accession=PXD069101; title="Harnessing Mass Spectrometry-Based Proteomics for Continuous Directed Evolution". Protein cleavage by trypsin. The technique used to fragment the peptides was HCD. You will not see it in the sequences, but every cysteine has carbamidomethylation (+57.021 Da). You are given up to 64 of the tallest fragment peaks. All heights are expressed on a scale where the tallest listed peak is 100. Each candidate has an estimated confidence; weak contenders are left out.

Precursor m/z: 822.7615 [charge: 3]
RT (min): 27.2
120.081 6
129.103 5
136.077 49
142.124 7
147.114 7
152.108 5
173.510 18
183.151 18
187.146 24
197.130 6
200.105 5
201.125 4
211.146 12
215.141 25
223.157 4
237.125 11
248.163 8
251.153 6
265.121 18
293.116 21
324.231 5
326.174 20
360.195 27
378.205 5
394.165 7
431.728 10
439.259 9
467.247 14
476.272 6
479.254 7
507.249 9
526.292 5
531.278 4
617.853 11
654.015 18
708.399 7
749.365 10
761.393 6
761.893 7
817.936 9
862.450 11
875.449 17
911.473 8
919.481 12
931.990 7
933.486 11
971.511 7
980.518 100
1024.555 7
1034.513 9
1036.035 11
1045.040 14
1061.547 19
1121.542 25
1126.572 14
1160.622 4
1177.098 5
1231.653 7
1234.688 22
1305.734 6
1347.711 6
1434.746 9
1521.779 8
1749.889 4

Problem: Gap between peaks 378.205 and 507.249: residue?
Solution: They sit 129.044 apart, and that matches glutamate (E) (residue mass 129.043).

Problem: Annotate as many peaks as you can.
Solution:
147.11 → y1
248.16 → y2
476.27 → y4
431.73 → y7 2+
919.48 → y8
1034.51 → y9
1121.54 → y10
1347.71 → y12
1434.75 → y13
1521.78 → y14
761.39 → y14 2+
817.94 → y15 2+
1749.89 → y16
875.45 → y16 2+
931.99 → y17 2+
980.52 → y18 2+
1045.04 → y19 2+
1126.57 → y20 2+
1177.10 → y21 2+
215.14 → b2
378.21 → b3
507.25 → b4
129.10 → y1-H2O
971.51 → y18-H2O 2+
1036.04 → y19-H2O 2+
197.13 → b2-H2O
360.20 → b3-H2O
187.15 → a2
479.25 → a4
183.15 → internal-PI-CO
201.13 → internal-LS
211.15 → internal-PI
237.13 → internal-TY-CO
265.12 → internal-TY
293.12 → internal-YE
326.17 → internal-PID
394.17 → internal-TYE
439.26 → internal-PIDL
526.29 → internal-PIDLS
136.08 → Y immonium
761.89 → y14 2+ isotope

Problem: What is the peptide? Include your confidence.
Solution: LTYEPIDLSSILSDGEEKEVTK (99%)

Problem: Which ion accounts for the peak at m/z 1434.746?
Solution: m/z 1434.746 is identified as y13, representing the last 13 residues (SILSDGEEKEVTK), charge 1+.

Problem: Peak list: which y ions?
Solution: y1, y2, y4, y7, y8, y9, y10, y12, y13, y14, y15, y16, y17, y18, y19, y20 and y21.

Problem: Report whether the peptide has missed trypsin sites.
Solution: 1; cleavage was missed after K18.

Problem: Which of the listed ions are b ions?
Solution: b2, b3 and b4.